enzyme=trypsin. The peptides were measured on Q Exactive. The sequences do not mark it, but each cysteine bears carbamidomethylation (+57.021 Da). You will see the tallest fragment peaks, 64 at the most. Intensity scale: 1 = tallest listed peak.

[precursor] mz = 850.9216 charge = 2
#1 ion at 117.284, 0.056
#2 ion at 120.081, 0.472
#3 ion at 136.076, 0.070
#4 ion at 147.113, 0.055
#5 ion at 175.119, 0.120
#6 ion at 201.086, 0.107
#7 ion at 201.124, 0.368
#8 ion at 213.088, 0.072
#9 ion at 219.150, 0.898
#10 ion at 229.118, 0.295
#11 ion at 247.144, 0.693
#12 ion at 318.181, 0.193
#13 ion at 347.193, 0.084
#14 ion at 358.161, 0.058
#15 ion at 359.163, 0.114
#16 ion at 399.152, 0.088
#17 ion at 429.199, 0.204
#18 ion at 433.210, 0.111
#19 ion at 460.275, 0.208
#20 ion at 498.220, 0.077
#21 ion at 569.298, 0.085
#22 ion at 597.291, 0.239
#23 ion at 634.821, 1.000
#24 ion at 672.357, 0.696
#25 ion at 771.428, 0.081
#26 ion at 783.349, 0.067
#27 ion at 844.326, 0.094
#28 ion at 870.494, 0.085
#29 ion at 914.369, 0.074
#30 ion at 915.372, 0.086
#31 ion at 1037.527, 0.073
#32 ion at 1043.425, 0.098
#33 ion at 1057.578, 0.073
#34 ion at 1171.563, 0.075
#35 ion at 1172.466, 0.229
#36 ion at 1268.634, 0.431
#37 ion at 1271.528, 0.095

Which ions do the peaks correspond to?
* 147.11 = y1
* 347.19 = y3
* 460.28 = y4
* 672.36 = y6
* 771.43 = y7
* 870.49 = y8
* 1268.63 = y12
* 634.82 = y12++
* 247.14 = b2
* 318.18 = b3
* 433.21 = b4
* 219.15 = a2
* 201.09 = int AE
* 201.12 = int EV-CO
* 213.09 = int DP
* 229.12 = int EV
* 399.15 = int ADPD
* 429.20 = int DLAE
* 498.22 = int PDGEV
* 597.29 = int PDGEVV
* 120.08 = imm(F)

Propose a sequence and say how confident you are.
FVADPDGEVVPDLAEK
Confidence: very strong, 99%
Other possibilities: -

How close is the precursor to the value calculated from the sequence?
Since the calculated m/z is 850.9225, the error works out to -1.1 ppm.